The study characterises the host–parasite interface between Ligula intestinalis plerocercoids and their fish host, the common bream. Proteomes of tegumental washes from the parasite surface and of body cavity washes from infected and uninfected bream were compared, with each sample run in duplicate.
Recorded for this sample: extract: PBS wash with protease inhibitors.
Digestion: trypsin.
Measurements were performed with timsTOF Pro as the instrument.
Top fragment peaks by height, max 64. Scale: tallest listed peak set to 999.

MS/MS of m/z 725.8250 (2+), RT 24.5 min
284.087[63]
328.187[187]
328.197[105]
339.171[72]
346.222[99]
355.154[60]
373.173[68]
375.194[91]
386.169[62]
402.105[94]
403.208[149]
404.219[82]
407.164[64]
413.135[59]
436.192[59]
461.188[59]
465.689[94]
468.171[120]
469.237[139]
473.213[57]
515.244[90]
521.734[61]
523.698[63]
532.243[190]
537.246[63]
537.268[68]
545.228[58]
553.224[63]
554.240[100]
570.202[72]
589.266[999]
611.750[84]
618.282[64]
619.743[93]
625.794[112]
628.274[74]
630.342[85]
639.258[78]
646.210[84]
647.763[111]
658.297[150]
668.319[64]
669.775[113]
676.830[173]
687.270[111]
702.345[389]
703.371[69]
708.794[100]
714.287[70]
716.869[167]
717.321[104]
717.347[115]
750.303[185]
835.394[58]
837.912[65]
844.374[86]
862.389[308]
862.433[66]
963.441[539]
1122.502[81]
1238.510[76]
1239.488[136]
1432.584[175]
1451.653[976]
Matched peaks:
y4	403.208
y5	532.243
y7	702.345
y9	963.441
y11	1238.510
y11²⁺	619.743
b3	328.187
b5	589.266
b7	862.389
y9-H2O²⁺	473.213
y10-H2O²⁺	553.224
b7-H2O	844.374
p-NH3²⁺	717.321
Top hit: IVDC[Carbamidomethyl]TC[Carbamidomethyl]LGEGNGR [0.99]
Molecular formula: C56H95N19O22S2
Precursor error: +1.0 ppm
Intensity explained: 37%
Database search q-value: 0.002
Measured neutral mass: 1449.635 Da